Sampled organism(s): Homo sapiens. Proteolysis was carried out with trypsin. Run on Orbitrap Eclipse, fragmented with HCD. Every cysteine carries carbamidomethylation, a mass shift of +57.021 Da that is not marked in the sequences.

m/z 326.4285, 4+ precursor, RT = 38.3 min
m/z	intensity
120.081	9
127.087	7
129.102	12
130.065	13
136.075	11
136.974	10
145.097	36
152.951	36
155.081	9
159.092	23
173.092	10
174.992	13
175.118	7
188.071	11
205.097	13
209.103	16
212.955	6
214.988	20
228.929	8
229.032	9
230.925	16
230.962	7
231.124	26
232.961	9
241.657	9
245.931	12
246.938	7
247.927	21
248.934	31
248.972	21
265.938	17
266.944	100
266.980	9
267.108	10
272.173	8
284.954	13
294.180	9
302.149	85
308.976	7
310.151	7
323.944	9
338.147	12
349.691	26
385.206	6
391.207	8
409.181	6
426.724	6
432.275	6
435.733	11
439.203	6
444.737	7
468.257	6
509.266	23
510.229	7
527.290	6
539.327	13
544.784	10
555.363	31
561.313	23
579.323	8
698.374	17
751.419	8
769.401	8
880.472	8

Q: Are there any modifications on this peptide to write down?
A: No, none.

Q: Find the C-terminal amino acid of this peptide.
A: Tryptophan [W].

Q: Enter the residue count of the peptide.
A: It has 11 residues.

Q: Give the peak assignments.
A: 205.097 y1, 302.149 y2, 439.203 y3, 751.419 y6, 880.472 y7, 509.266 y8^2, 544.784 y9^2, 159.092 imm W

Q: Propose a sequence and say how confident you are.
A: ITAHEALKHPW (prob. 99%)

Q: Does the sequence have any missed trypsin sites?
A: Missed cleavage count: 1; located after K8.

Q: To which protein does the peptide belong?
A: Calcium/calmodulin-dependent protein kinase type II subunit beta (CAMK2B, Q13554), residues 261 to 271.

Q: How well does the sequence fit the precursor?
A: The m/z calculates to 326.4293, so the error is -2.4 ppm.